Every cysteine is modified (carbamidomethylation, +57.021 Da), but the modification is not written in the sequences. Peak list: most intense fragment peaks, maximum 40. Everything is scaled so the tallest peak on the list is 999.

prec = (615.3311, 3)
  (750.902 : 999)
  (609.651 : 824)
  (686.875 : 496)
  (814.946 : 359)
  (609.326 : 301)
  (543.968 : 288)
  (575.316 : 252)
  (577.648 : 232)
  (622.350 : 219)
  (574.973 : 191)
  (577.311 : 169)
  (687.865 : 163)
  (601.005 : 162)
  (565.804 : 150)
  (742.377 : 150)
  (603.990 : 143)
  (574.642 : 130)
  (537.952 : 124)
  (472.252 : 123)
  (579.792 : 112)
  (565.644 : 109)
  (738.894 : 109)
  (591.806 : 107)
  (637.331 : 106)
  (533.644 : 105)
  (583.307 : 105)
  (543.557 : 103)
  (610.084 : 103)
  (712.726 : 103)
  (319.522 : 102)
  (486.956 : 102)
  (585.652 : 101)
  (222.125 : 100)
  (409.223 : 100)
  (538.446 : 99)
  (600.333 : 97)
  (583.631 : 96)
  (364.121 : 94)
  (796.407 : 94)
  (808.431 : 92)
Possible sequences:
1. NTKQEIAEINRMIQR (probable, 90%)
Elemental formula: C76H134N26O25S
Theoretical neutral mass: 1842.9734 Da
Precursor mass error: -1.1 ppm
Intensity explained: 49%
Cleavages seen: 6 of 14
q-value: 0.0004
Precursor neutral mass: 1842.971 Da
Order taken from the database: N1-T2, A7-I9, N10-R15
Labelled peaks: 750.902 y12++ | 609.651 parent-NH3+++ | 686.875 y11++ | 814.946 y13++ | 609.326 parent-H2O+++ | 622.350 y10++ | 565.804 y9++ | 742.377 y12-NH3++ | 472.252 b4 | 409.223 y6++

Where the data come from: The material is from Homo sapiens. Sample conditions: strain: FreeStyle 293-F; material: cells; treatment: vehicle (DMSO); time: 10 min. The peptides result from digestion with trypsin.